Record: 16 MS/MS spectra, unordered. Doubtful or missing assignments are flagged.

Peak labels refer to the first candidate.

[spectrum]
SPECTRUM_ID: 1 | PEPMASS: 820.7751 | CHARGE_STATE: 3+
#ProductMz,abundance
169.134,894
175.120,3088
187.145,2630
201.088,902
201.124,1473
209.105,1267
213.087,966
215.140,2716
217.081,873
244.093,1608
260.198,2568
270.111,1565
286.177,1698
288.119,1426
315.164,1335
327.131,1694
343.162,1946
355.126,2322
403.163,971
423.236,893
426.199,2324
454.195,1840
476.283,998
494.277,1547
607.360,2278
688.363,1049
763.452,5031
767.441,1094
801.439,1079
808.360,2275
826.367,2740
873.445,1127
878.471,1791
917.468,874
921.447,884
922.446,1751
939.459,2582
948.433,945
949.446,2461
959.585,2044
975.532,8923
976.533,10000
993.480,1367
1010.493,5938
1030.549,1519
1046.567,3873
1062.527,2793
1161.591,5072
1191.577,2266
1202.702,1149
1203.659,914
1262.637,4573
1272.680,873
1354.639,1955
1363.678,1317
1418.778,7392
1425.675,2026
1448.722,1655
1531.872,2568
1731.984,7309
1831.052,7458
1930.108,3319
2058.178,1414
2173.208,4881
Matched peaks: y2 at 260.198 | y9 at 959.585 | y11 at 1202.702 | y13 at 1418.778 | y14 at 1531.872 | y16 at 1731.984 | y17 at 1831.052 | y18 at 1930.108 | y20 at 2058.178 | y21 at 2173.208 | b3 at 288.119 | b3-H2O at 270.111 | int. N(+0.98)GA at 244.093 | int. VVS at 286.177 | int. N(+0.98)GAV at 343.162
Top hit: SAEN(+0.98)GAVVSLISEDKTSGVLLELK
Estimated confidence: 85%
Runners-up: none

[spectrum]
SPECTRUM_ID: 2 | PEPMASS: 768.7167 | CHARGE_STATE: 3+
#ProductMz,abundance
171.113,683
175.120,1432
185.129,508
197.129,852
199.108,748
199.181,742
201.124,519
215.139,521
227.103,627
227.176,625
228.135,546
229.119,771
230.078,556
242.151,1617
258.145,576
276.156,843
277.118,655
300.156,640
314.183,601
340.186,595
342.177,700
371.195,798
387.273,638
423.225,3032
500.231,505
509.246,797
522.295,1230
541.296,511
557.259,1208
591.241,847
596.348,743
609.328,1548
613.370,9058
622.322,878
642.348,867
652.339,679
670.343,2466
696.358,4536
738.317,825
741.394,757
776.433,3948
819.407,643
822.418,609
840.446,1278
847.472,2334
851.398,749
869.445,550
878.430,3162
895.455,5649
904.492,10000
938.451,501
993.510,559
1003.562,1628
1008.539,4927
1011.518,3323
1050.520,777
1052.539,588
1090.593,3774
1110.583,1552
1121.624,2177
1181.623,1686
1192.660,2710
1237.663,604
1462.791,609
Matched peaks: y1 at 175.120 | y3 at 387.273 | y5 at 613.370 | y6 at 776.433 | y7 at 847.472 | y8 at 904.492 | y9 at 1003.562 | y10 at 1090.593 | y11 at 1237.663 | b3 at 230.078 | b6 at 591.241 | b7 at 738.317 | b8 at 851.398 | y5-NH3 at 596.348 | int. VGA at 228.135 | int. PEL at 340.186 | int. PTYFL at 622.322
Top hit: GGDPTYFLNTFSVGAYPELVR with an M+1 precursor
Estimated confidence: 98%
Runners-up: none

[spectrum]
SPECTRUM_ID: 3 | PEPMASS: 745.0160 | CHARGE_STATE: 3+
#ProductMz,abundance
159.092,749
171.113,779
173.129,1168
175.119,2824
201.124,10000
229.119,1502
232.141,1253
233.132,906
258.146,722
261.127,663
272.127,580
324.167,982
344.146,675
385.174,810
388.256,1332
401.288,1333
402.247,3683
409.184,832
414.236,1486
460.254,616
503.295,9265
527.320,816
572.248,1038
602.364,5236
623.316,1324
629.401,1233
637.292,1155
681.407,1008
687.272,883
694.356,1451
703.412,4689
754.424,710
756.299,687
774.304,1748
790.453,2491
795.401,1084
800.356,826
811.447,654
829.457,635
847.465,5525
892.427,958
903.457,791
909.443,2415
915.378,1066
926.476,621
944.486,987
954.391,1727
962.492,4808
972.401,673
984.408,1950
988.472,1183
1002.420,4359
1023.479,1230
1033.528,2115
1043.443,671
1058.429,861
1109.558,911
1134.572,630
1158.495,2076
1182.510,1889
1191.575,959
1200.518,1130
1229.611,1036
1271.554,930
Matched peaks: y1 at 175.119 | y2 at 232.141 | y4 at 402.247 | y5 at 503.295 | y6 at 602.364 | y7 at 703.412 | y9 at 847.465 | y10 at 962.492 | y11 at 1033.528 | y12 at 1134.572 | b2 at 229.119 | b3 at 344.146 | b6 at 637.292 | b7 at 800.356 | b8 at 915.378 | b9 at 1002.420 | b11 at 1200.518 | b12 at 1271.554 | y9-H2O at 829.457 | y10-H2O at 944.486 | b9-H2O at 984.408 | b11-H2O at 1182.510 | a2 at 201.124 | int. GI at 171.113 | int. VTG at 258.146 | int. N(+0.98)GV at 272.127 | int. PTAD at 385.174 | int. N(+0.98)GVH at 409.184
Top hit: DIN(+0.98)GVHYDSPTADGSTVTGIGR
Estimated confidence: 98%
Runners-up: none

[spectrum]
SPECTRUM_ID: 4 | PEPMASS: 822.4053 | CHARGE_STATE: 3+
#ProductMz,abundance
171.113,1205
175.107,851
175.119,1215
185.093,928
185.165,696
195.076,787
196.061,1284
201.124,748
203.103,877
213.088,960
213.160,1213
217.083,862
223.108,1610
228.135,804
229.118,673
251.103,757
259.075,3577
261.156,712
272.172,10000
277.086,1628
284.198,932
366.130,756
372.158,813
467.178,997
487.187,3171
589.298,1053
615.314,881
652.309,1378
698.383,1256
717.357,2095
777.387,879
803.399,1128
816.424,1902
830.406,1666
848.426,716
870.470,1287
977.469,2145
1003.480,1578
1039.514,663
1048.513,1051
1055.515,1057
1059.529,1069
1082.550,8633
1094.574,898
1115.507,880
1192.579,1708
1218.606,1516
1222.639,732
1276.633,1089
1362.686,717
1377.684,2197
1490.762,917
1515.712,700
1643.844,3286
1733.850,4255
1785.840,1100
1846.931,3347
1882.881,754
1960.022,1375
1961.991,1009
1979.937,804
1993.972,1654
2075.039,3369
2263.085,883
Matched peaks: y1 at 175.119 | y2 at 272.172 | y6 at 698.383 | y8 at 870.470 | y10 at 1082.550 | y12 at 1276.633 | y13 at 1377.684 | y14 at 1490.762 | y16 at 1733.850 | y17 at 1846.931 | y18 at 1960.022 | y19 at 2075.039 | y20++ at 1094.574 | b2 at 277.086 | y4-NH3++ at 228.135 | b2-CH4SO at 213.088 | b2-H2O at 259.075 | b3-H2O at 372.158 | b4-H2O at 487.187 | int. VT at 201.124 | int. ID at 229.118
Top hit: EM(+15.99)IDLINEITGHPDATPEVTPR with an M+1 precursor
Estimated confidence: 99%
Runners-up: none

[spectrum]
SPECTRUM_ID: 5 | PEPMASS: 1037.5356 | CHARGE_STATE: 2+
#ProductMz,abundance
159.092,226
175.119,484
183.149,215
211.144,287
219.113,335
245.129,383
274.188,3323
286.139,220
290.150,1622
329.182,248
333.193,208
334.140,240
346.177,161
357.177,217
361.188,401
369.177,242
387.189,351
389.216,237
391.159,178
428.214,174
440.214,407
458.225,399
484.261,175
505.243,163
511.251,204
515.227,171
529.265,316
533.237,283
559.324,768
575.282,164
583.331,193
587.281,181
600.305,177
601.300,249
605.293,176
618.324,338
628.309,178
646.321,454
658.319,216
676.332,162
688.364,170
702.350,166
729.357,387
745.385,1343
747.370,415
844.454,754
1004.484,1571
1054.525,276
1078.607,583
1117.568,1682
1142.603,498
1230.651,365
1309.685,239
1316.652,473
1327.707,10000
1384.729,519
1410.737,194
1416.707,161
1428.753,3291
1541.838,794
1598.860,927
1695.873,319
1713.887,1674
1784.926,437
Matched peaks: y1 at 175.119 | y2 at 274.188 | y3 at 389.216 | y5 at 559.324 | y6 at 688.364 | y7 at 745.385 | y8 at 844.454 | y9 at 1004.484 | y10 at 1117.568 | y11 at 1230.651 | y12 at 1327.707 | y13 at 1428.753 | y14 at 1541.838 | y15 at 1598.860 | y16 at 1713.887 | y17 at 1784.926 | b3 at 290.150 | b4 at 361.188 | b6 at 533.237 | b7 at 646.321 | b8 at 747.370 | y12-H2O at 1309.685 | y13-H2O at 1410.737 | y16-H2O at 1695.873 | b6-H2O at 515.227 | b7-H2O at 628.309 | b8-H2O at 729.357 | a4 at 333.193 | a6 at 505.243 | a7 at 618.324 | int. PI-CO at 183.149 | int. PI at 211.144 | int. AF at 219.113 | int. N(+0.98)GL at 286.139 | int. FAN(+0.98) at 334.140 | int. AN(+0.98)GL at 357.177 | int. N(+0.98)GLT at 387.189 | int. PILC(+57.02) at 484.261 | int. PILC(+57.02)V at 583.331
Top hit: AAFAN(+0.98)GLTPILC(+57.02)VGEGLDVR
Estimated confidence: 99%
Runners-up: none

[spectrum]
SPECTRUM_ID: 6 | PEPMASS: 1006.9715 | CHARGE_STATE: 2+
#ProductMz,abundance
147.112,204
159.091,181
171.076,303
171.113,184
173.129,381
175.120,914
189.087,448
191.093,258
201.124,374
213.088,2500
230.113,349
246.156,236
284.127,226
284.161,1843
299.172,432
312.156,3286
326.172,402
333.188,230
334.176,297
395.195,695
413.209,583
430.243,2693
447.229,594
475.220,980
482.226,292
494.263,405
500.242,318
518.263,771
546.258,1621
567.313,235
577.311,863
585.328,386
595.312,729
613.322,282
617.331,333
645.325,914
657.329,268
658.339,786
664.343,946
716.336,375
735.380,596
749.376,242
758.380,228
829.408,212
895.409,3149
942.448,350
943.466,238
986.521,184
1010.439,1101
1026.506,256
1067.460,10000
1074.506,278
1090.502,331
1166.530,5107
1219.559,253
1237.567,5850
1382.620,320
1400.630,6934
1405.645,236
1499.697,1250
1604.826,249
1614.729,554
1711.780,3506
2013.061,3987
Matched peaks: no ion series assigned
Top hit: none found

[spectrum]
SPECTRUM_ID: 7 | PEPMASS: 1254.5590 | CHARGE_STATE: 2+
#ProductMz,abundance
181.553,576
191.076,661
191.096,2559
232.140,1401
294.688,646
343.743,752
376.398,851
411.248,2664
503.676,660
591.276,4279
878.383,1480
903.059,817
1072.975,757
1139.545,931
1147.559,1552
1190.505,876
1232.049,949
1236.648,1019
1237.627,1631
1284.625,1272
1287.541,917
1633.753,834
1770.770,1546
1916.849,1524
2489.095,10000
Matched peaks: y2 at 232.140 | y5 at 591.276 | y8 at 878.383 | y11 at 1147.559 | y12 at 1284.625 | y20++ at 1072.975 | b18 at 1916.849
Top hit: KAYC(+57.02)SGAHSC(+57.02)THGLVTADTEEGR with an M+1 precursor
Estimated confidence: 90%
Runners-up: none

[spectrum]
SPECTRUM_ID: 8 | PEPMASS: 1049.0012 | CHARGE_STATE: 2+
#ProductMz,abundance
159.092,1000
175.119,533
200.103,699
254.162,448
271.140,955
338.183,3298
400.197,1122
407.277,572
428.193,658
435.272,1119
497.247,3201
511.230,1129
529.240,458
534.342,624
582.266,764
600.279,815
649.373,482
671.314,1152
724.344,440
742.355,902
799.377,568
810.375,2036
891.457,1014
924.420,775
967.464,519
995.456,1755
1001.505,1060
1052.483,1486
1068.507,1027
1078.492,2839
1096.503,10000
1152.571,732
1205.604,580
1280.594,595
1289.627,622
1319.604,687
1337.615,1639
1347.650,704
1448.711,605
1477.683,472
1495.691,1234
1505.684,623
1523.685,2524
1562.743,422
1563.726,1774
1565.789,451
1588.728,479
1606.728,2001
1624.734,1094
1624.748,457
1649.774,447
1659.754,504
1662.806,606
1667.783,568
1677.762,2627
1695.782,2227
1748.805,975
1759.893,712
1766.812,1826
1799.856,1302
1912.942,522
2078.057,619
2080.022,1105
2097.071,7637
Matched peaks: y11 at 1001.505 | b2 at 254.162 | b4 at 497.247 | b7 at 810.375 | b8 at 924.420 | b9 at 995.456 | b10 at 1096.503 | b12 at 1280.594 | b13 at 1337.615 | b14 at 1523.685 | b15 at 1624.734 | b16 at 1695.782 | b17 at 1766.812 | b10-H2O at 1078.492 | b13-H2O at 1319.604 | b14-H2O at 1505.684 | b15-H2O at 1606.728 | b16-H2O at 1677.762 | b17-H2O at 1748.805 | a9 at 967.464 | a10 at 1068.507 | a14 at 1495.691 | a16 at 1667.783 | int. AAG at 200.103 | int. AAAG at 271.140 | int. PSGW at 428.193 | int. PSGWT at 529.240 | int. PSGWTA at 600.279 | W immonium at 159.092
Top hit: RPQDPTDNATPSGWTAAAGAL
Estimated confidence: 99%
Runners-up: none

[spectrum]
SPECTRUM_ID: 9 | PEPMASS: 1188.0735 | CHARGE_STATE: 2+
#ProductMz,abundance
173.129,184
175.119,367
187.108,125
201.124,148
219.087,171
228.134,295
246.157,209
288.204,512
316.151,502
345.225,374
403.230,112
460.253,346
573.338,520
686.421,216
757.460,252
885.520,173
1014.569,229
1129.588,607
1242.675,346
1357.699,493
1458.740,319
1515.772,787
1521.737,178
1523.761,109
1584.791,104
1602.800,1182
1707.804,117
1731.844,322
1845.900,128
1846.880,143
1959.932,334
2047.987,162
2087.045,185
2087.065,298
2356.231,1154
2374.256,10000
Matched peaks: y1 at 175.119 | y2 at 246.157 | y3 at 345.225 | y4 at 460.253 | y5 at 573.338 | y6 at 686.421 | y7 at 757.460 | y8 at 885.520 | y9 at 1014.569 | y10 at 1129.588 | y11 at 1242.675 | y12 at 1357.699 | y13 at 1458.740 | y14 at 1515.772 | y15 at 1602.800 | y16 at 1731.844 | y17 at 1845.900 | y18 at 1959.932 | b2 at 201.124 | b3 at 316.151 | y15-H2O at 1584.791 | a2 at 173.129
Top hit: SIDVNNESGTDIDEQAILDVAR with an M+1 precursor
Estimated confidence: 99%
Runners-up: none

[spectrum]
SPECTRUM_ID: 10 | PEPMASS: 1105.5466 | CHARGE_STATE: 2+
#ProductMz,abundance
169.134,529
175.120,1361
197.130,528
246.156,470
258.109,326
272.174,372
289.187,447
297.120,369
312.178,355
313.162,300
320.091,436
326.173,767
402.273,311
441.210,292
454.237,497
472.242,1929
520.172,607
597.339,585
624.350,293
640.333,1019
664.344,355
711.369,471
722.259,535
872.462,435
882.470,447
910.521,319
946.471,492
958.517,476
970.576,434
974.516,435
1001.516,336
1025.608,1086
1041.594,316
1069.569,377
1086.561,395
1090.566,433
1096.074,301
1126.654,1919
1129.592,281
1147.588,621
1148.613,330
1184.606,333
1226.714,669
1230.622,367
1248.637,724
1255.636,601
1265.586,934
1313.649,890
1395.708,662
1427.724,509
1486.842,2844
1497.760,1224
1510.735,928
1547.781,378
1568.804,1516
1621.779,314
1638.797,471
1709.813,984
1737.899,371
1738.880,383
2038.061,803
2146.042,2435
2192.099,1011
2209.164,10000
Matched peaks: y3 at 289.187 | y4 at 402.273 | y11 at 1025.608 | y12 at 1126.654 | b7 at 722.259
Top hit: AMAEM(+15.99)GDPYVTGPVAEAVIAAK with an M+3 precursor
Estimated confidence: 45%
Runners-up: AM(+15.99)AEMGDPYVTGPVAEAVIAAK with an M+3 precursor (15%)
Localization is not certain.

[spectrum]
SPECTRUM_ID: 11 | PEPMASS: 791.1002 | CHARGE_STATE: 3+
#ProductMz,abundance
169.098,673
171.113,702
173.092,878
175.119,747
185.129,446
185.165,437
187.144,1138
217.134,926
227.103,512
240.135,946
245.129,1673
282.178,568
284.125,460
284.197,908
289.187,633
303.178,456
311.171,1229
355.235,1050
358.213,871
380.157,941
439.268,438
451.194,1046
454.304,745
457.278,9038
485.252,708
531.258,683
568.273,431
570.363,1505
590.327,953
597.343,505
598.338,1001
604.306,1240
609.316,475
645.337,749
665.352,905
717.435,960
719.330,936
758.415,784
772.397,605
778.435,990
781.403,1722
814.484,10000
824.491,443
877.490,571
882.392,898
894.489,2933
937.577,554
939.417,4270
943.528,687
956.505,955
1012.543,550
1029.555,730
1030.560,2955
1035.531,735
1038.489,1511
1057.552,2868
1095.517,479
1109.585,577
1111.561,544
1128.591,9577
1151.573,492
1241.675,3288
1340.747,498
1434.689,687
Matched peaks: y3 at 289.187 | y5 at 457.278 | y6 at 570.363 | y7 at 717.435 | y8 at 814.484 | y9 at 943.528 | y10 at 1030.560 | b2 at 173.092 | b5 at 531.258 | b7 at 781.403 | b8 at 894.489 | b9 at 1057.552 | b10 at 1128.591 | b11 at 1241.675 | b12 at 1340.747 | y10-H2O at 1012.543 | b10-NH3 at 1111.561 | a9 at 1029.555 | int. PA at 169.098 | int. AI at 185.129 | int. PF-CO at 217.134 | int. EP at 227.103 | int. PAA at 240.135 | int. PF at 245.129 | int. AIV at 284.197 | int. PAAA at 311.171 | int. PFI at 358.213 | int. HLYA at 485.252 | int. PFIPAA at 597.343
Top hit: TAMNLIHLYAIVSEPFIPAAAK with an M+1 precursor
Estimated confidence: 99%
Runners-up: none

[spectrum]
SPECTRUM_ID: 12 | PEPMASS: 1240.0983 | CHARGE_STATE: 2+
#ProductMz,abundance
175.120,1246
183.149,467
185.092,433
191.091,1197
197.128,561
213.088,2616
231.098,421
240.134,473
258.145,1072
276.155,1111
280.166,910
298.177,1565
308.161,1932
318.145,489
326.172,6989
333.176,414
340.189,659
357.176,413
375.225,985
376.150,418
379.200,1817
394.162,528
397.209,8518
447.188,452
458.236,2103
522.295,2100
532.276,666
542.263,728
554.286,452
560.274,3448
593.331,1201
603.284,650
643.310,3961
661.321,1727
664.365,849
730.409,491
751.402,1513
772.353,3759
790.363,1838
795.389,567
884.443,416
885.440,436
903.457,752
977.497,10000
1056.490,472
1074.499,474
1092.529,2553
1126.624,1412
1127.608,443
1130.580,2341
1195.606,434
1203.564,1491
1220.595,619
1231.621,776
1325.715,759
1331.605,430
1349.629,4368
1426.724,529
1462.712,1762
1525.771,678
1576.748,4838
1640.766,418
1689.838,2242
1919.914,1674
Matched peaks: y2 at 276.155 | y3 at 375.225 | y4 at 522.295 | y5 at 593.331 | y6 at 664.365 | y7 at 751.402 | y9 at 977.497 | y10 at 1092.529 | y12 at 1349.629 | y13 at 1462.712 | y14 at 1576.748 | y15 at 1689.838 | y17 at 1919.914 | b2 at 213.088 | b3 at 326.172 | b4 at 397.209 | b5 at 560.274 | b6 at 661.321 | b7 at 790.363 | b8 at 903.457 | b10 at 1130.580 | y2-H2O at 258.145 | y11-NH3 at 1203.564 | y12-H2O at 1331.605 | b3-H2O at 308.161 | b4-H2O at 379.200 | b5-H2O at 542.263 | b6-H2O at 643.310 | b7-H2O at 772.353 | b8-H2O at 885.440 | a2 at 185.092 | a3 at 298.177 | a5 at 532.276 | int. TE at 231.098 | int. EIN at 357.176 | int. YTE-H2O at 376.150 | int. YTE at 394.162 | int. PESAAF at 603.284
Top hit: (+26.02)-EGIAYTEINIEQDPESAAFVEK
Estimated confidence: 90%
Runners-up: none

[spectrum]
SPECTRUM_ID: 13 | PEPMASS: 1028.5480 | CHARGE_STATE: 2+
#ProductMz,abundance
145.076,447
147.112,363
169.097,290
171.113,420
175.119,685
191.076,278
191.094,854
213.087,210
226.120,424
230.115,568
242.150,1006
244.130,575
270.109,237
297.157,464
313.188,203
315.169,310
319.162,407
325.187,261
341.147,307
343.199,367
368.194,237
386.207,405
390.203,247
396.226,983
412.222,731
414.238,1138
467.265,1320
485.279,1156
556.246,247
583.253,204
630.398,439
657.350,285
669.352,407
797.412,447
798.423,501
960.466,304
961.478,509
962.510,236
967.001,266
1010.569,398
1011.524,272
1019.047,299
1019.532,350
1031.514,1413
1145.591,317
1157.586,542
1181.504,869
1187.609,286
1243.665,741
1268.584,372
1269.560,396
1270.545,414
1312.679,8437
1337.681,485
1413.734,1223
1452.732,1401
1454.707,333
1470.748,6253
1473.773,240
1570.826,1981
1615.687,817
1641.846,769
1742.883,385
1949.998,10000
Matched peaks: y1 at 175.119 | y9 at 797.412 | y10 at 960.466 | y11 at 1031.514 | y14 at 1312.679 | y15 at 1413.734 | y16 at 1470.748 | b2 at 171.113 | b3 at 242.150 | b4 at 313.188 | b5 at 414.238 | b6 at 485.279 | y16-H2O at 1452.732 | b5-H2O at 396.226 | b6-H2O at 467.265 | precursor-NH3++ at 1019.047 | int. PA at 169.097 | int. AAT-H2O at 226.120 | int. GTA at 230.115 | int. AAT at 244.130 | int. AATA at 315.169 | int. VAAT at 343.199 | y10 13C at 961.478
Top hit: AVAATAVGTPALAYGGGTAHAAR with an M+2 precursor
Estimated confidence: 99%
Runners-up: none

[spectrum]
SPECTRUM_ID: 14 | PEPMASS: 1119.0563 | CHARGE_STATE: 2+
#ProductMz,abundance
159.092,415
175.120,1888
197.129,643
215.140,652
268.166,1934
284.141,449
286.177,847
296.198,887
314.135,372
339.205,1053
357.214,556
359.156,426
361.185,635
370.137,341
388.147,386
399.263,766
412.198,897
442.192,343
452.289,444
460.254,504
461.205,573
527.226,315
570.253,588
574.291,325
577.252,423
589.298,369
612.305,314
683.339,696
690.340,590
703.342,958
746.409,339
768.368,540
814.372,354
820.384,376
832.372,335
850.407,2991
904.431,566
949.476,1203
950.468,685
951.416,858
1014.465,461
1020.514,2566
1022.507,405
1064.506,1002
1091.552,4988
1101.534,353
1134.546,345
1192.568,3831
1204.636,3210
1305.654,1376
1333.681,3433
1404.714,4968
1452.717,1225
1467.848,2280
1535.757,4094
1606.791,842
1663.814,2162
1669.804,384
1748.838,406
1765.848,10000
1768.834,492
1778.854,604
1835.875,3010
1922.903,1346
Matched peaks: y1 at 175.120 | y3 at 361.185 | y4 at 460.254 | y5 at 589.298 | y6 at 703.342 | y7 at 850.407 | y8 at 949.476 | y9 at 1020.514 | y10 at 1091.552 | y11 at 1204.636 | y12 at 1333.681 | y13 at 1404.714 | y14 at 1535.757 | y15 at 1606.791 | y16 at 1663.814 | y17 at 1778.854 | y18 at 1835.875 | y19 at 1922.903 | b2 at 215.140 | b2-H2O at 197.129 | b3-H2O at 296.198 | b7-H2O at 612.305 | b8-H2O at 683.339 | b9-H2O at 814.372 | b11-H2O at 1014.465 | int. VSGD at 359.156
Top hit: LTVSGDGAMAEIAAVFNEVADR with an M+1 precursor
Estimated confidence: 99%
Runners-up: none

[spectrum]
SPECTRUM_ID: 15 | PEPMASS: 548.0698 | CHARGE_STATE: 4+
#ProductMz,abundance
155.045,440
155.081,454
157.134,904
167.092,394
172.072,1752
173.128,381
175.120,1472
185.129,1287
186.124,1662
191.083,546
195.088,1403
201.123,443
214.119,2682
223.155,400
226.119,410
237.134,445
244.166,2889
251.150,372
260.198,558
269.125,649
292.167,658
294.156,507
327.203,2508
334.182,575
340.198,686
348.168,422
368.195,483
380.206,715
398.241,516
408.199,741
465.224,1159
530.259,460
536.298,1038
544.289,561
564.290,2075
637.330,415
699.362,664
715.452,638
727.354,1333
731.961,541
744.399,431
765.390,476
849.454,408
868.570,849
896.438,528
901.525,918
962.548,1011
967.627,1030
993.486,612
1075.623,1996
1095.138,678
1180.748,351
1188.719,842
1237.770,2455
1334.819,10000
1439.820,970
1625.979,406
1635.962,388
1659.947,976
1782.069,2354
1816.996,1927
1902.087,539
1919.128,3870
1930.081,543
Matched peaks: y2 at 260.198 | y7 at 868.570 | y8 at 967.627 | y10 at 1180.748 | y11 at 1237.770 | y12 at 1334.819 | y13++ at 731.961 | y14 at 1625.979 | y16 at 1782.069 | y17 at 1919.128 | b2 at 172.072 | b4 at 408.199 | b5 at 465.224 | b6 at 564.290 | b7 at 727.354 | b17 at 1816.996 | b18 at 1930.081 | y17-NH3 at 1902.087 | b2-NH3 at 155.045 | a4 at 380.206 | a6 at 536.298 | a7 at 699.362 | precursor++ at 1095.138 | int. PG at 155.081 | int. HG-CO at 167.092 | int. NV-CO at 186.124 | int. HG at 195.088 | int. NV at 214.119 | int. VH at 237.134 | int. PGN at 269.125 | int. YK at 292.167 | int. VHG at 294.156 | int. PGNV at 368.195
Top hit: GNVHGVYKPGNVVLRPELLK
Estimated confidence: 99%
Runners-up: none

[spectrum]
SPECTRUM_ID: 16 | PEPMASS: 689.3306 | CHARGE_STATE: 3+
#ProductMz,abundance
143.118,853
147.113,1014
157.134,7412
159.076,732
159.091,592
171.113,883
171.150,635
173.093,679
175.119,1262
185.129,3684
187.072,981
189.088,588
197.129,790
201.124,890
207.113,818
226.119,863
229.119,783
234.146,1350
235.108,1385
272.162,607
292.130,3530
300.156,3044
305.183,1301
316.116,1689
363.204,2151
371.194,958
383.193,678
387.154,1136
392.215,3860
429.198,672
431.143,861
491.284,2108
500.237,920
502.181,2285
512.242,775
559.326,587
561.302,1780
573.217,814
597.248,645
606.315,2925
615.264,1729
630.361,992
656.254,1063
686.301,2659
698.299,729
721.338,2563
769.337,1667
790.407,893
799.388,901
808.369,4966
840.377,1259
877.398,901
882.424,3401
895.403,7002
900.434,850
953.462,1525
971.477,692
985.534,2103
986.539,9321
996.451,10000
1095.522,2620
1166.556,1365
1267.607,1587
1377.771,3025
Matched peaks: y1 at 147.113 | y2 at 234.146 | y3 at 305.183 | y4 at 392.215 | y5 at 491.284 | y6 at 606.315 | y7 at 721.338 | y8 at 808.369 | y9 at 895.403 | y10 at 996.451 | y11 at 1095.522 | y12 at 1166.556 | y13 at 1267.607 | b2 at 185.129 | b3 at 300.156 | b4 at 371.194 | b5 at 500.237 | b6 at 615.264 | b7 at 686.301 | b8 at 799.388 | b9 at 900.434 | b10 at 971.477 | y9-H2O at 877.398 | b6-H2O at 597.248 | b9-H2O at 882.424 | b10-H2O at 953.462 | a2 at 157.134 | a3 at 272.162 | int. AV-CO at 143.118 | int. SA at 159.076 | int. AV at 171.113 | int. TA at 173.093 | int. DA at 187.072 | int. TS at 189.088 | int. VT at 201.124 | int. LD at 229.119 | int. DAE at 316.116 | int. AEDA at 387.154 | int. LDAE at 429.198 | int. DAED at 431.143
Top hit: ALDAEDAITAVTSSDDVSASK
Estimated confidence: 99%
Runners-up: none

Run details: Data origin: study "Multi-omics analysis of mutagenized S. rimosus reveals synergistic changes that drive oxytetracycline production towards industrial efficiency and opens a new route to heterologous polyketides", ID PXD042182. This sample is of Streptomyces rimosus subsp. rimosus origin. Protease: trypsin. Run on Q Exactive HF. Peaks come from MaxQuant's processed lists, in which most multiply charged fragments are given as 1+.